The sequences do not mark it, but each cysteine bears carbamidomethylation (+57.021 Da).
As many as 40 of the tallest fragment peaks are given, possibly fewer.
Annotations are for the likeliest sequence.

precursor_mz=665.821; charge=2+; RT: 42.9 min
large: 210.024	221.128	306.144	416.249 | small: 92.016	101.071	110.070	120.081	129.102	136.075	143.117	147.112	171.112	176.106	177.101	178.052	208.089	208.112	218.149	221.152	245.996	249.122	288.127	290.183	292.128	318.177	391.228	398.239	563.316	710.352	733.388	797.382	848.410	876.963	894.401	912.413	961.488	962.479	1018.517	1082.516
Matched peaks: 120.081 -> Imm-F, 129.102 -> y1-H2O, 143.117 -> int. GL-CO, 147.112 -> y1, 171.112 -> int. GL, 218.149 -> y2, 221.128 -> a2, 249.122 -> b2, 306.144 -> b3, 318.177 -> int. FGL, 398.239 -> y4-H2O, 416.249 -> y4, 563.316 -> y5, 710.352 -> y6, 733.388 -> y7-CH4SO, 797.382 -> y7, 848.410 -> y8-CH4SO, 894.401 -> y8-H2O, 912.413 -> y8, 1018.517 -> y10-CH4SO, 1082.516 -> y10
Best hit: TFGLDSM[Oxidation]FPTAK, probability 99%
Mods: oxidation on M7 | Elemental formula: C60H91N13O19S | Monoisotopic mass: 1329.6275 Da | Share of listed intensity explained: 76% | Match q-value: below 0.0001 | Protein match: Pyruvate dehydrogenase E1 component (aceE, A0A9R0NTZ8) | Residues: 556-567 | Protein's organism: Amycolatopsis mediterranei | Observed mass: 1329.627 Da

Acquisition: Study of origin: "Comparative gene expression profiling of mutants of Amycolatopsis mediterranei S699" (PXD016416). This one is from Amycolatopsis mediterranei S699. Cells lysed in SDS/DTT buffer with heat-freeze cycles and bead beating, acetone/TCA precipitation, trypsin digestion (in-solution or in-gel), nanoLC C18 reversed-phase with data-dependent MS/MS on an Orbitrap. Conditions of this sample: material: cells. The protease used was trypsin. The instrument in this experiment was Q Exactive.